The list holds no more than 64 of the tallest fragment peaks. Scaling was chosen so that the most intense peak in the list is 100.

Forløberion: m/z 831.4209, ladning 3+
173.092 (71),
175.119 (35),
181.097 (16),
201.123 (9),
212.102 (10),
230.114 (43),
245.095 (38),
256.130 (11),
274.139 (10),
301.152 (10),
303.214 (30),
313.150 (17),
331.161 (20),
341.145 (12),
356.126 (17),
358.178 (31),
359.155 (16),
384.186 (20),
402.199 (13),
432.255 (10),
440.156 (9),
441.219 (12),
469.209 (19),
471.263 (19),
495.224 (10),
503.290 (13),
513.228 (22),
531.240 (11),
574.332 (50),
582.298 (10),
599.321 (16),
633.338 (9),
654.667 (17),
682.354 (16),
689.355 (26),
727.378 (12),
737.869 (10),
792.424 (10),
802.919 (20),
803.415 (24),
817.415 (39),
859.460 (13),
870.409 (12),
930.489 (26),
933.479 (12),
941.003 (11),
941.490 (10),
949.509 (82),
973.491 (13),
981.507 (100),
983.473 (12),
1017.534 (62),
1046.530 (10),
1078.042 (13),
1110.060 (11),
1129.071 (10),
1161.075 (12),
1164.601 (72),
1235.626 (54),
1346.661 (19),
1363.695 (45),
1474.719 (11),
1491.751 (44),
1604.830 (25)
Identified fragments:
mz,ion
175.119,y1 +R
303.214,y2 +K
432.255,y3 +E
503.290,y4 +A
574.332,y5 +A
689.355,y6 +D
817.415,y7 +Q
930.489,y8 +L
1017.534,y9 +S
1164.601,y10 +F
1235.626,y11 +A
1363.695,y12 +Q
682.354,y12^2
1491.751,y13 +Q
1604.830,y14 +L
802.919,y14^2
859.460,y15^2 +I
981.507,y17^2 +PM[Oxidation]
1110.060,y20^2 +GAE
173.092,b2 +TA
274.139,b3 +T
331.161,b4 +G
402.199,b5 +A
531.240,b6 +E
1346.661,y12-NH3
1474.719,y13-NH3
737.869,y13-NH3^2
949.509,y17-CH4SO^2
256.130,b3-H2O
313.150,b4-H2O
384.186,b5-H2O
513.228,b6-H2O
870.409,b9-H2O
983.473,b10-H2O
201.123,SL internal
212.102,ATG-H2O internal
230.114,ATG internal
245.095,PM[Oxidation] internal
301.152,ATGA internal
358.178,PM[Oxidation]I internal
359.155,TGAE internal
471.263,PM[Oxidation]IL internal
599.321,PM[Oxidation]ILQ internal
727.378,PM[Oxidation]ILQQ internal
803.415,y14^2 isotope
Proposed sequence: TATGAEPM[Oxidation]ILQQAFSLQDAAEKR
Estimated confidence: high
Could also be: -
Mods: oxidation on M8
Chemical formula: C106H174N30O37S
Cleavages seen: 20 of 22
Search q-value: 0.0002
Species: Aspergillus brasiliensis
Neutral mass: 2491.241 Da
Residues the ladder does not order: T1-A2, P7-M8

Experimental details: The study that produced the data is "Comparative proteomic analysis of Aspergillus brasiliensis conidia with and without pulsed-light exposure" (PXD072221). The biological material was derived from Aspergillus brasiliensis CBS 101740. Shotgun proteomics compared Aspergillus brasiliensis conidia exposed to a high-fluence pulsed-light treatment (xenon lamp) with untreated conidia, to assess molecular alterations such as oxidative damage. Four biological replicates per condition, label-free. Recorded for this sample: strain: CBS 101740; material: conidia; treatment: pulsed light; dose: 1.24 J/cm2. The digestion used trypsin. Measured on Q Exactive HF.